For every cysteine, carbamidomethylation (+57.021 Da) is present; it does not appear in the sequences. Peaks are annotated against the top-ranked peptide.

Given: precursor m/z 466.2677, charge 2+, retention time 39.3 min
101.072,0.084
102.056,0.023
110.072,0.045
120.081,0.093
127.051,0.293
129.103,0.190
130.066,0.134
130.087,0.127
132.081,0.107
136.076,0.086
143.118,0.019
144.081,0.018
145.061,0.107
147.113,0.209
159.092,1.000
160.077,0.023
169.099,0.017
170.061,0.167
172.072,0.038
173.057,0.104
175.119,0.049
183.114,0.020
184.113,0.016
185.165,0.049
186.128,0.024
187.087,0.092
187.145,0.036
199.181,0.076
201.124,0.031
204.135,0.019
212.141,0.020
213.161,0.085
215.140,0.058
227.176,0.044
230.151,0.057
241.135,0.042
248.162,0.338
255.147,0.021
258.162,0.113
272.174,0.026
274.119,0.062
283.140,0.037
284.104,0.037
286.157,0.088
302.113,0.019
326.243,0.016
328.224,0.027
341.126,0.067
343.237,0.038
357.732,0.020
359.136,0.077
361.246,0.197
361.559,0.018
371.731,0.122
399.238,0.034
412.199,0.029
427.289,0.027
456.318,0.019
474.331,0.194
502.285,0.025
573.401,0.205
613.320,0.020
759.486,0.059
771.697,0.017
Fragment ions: y1 +K at 147.113 | y2 +T at 248.162 | y3 +L at 361.246 | y4 +I at 474.331 | y5 +V at 573.401 | y6 +W at 759.486 | b2 +GD at 173.057 | b3 +W at 359.136 | y1-H2O at 129.103 | y1-NH3 at 130.087 | y2-H2O at 230.151 | y3-H2O at 343.237 | y4-H2O at 456.318 | y6-NH3²⁺ at 371.731 | b3-H2O at 341.126 | a2 at 145.061 | int. VI-CO at 185.165 | int. LT-CO at 187.145 | int. IL-CO at 199.181 | int. VI at 213.161 | int. LT at 215.140 | int. IL at 227.176 | int. WV-CO at 258.162 | int. DW-CO at 274.119 | int. WV at 286.157 | int. DW at 302.113 | int. VIL at 326.243 | int. ILT at 328.224 | int. WVI at 399.238 | W immonium at 159.092
Proposed peptide: GDWVILTK
Reliability: 99%
PTMs: none
Calculated monoisotopic mass: 930.5175 Da
Precursor error: +3.6 ppm
Matched intensity: 69%
Backbone bonds with an ion: 6 of 7
Measured neutral mass: 930.521 Da

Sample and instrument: Protein cleavage by trypsin. Spectra were recorded on Q Exactive HF using HCD fragmentation.